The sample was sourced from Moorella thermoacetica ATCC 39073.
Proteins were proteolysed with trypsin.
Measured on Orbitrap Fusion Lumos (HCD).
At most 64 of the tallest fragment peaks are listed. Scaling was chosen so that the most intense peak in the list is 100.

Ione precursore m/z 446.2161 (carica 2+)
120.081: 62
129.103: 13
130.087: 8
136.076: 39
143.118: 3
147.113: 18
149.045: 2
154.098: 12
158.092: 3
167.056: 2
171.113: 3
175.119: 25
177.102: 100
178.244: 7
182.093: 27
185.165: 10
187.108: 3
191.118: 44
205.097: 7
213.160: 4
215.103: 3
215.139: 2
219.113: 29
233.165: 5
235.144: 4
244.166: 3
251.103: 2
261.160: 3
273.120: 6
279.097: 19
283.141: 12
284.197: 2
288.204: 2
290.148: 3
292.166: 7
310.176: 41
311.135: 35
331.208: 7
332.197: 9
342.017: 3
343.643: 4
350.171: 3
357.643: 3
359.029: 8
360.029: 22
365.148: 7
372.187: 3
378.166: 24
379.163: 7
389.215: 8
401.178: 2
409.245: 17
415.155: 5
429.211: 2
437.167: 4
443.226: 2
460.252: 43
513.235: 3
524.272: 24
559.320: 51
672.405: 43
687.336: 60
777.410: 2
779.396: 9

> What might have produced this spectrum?
GFYDVYK
Probability correct: 98%

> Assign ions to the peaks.
120.081 is F immonium, 129.103 is y1-H2O+, 130.087 is y1-NH3+, 136.076 is Y immonium, 147.113 is y1+, 177.102 is a2+, 205.097 is b2+, 292.166 is y2-H2O+, 310.176 is y2+, 378.166 is internal-YDV, 409.245 is y3+, 524.272 is y4+, 687.336 is y5+
Further peaks fit a co-eluting peptide: AFLVAVDR, 2+, precursor 445.76. Ions: 175.119 is y1+, 219.113 is b2+, 290.148 is y2+, 332.197 is b3+, 389.215 is y3+, 460.252 is y4+, 559.320 is y5+, 672.405 is y6+